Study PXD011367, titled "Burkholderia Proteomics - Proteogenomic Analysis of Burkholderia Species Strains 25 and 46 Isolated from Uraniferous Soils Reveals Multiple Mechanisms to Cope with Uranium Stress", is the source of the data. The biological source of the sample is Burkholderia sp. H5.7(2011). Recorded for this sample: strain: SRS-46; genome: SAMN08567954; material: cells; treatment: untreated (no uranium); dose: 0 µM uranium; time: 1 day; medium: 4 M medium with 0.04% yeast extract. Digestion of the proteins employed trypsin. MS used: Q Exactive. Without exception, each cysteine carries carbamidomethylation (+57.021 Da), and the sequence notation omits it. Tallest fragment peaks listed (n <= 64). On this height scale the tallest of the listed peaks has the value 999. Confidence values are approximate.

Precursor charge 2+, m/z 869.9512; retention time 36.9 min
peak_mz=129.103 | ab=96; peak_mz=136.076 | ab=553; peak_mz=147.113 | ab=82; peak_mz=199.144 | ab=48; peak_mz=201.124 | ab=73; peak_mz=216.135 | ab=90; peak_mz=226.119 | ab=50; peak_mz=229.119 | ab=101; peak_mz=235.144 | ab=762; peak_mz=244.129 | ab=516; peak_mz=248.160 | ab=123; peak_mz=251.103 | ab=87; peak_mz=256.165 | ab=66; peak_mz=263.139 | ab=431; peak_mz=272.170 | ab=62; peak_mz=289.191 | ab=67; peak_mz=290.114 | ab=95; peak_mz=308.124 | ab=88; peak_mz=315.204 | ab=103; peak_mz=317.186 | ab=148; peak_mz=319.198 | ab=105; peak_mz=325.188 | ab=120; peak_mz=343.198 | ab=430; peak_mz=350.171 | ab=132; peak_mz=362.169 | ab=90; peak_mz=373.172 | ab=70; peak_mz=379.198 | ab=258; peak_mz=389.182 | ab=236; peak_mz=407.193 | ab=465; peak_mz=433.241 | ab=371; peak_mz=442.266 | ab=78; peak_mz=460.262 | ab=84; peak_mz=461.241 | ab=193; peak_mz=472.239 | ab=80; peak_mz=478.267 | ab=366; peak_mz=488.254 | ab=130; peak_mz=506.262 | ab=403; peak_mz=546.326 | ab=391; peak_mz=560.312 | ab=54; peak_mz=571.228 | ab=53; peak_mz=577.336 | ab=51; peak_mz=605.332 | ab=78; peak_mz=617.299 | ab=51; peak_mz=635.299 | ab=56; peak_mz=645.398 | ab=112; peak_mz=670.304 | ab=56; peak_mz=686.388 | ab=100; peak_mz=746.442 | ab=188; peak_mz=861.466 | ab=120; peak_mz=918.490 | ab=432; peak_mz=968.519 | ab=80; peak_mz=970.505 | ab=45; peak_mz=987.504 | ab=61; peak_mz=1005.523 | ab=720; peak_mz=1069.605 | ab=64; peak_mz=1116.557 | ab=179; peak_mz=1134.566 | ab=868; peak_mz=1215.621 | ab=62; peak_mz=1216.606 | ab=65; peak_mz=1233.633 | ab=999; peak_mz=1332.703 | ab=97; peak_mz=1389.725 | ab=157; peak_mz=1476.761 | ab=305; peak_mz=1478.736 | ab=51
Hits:
* VYSGVVESGDTVLNATK, probability 0.99
Mods: none | Explained intensity: 86% | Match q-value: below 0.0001 | Protein match: Elongation factor G (fusA, A0A1B4PUI5) | Residues: 339-355 | Observed mass: 1737.888 Da | Stretches of unproven order: V1-Y2
Explained peaks:
y12	1233.633
y11	1134.566
a2	235.144
y10	1005.523
Y immonium	136.076
internal SGV	244.129
b4	407.193
y9	918.490
b2	263.139
internal SGVV	343.198
b5	506.262
y5	546.326
y4	433.241
a5	478.267
y15	1476.761
a4	379.198
b4-H2O	389.182
y7	746.442
y11-H2O	1116.557
y14	1389.725
b3	350.171
b5-H2O	488.254
y2	248.160
y8	861.466
y6	645.398
y3	319.198
internal VE	229.119
y13	1332.703
y1-H2O	129.103
internal YSG-H2O	290.114
internal YSG	308.124
internal YS	251.103
y1	147.113
b6	605.332
internal TV	201.124
internal VESG	373.172
internal GVV	256.165
y12-NH3	1216.606
y12-H2O	1215.621
y10-H2O	987.504
a6	577.336
internal SGV-H2O	226.119
internal VV	199.144